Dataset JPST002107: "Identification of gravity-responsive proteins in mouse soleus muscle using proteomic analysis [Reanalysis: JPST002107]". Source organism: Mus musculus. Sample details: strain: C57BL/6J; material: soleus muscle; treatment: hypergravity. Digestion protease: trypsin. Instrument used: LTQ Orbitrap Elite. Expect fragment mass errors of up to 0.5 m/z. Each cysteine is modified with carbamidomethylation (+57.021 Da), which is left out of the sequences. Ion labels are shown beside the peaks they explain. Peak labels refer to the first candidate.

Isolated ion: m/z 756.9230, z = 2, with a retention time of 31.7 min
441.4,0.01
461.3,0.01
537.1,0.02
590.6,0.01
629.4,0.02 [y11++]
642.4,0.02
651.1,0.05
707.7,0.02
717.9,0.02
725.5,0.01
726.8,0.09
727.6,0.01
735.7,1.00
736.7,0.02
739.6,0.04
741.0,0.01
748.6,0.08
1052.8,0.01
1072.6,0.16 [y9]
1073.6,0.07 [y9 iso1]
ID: (+43.01)-VLGKPKQEELNSK, probability 20%; alternatively VLGK(+43.01)PKQEELNSK, probability 20%
The peaks do not settle the modification site.
Observed mass: 1511.831 Da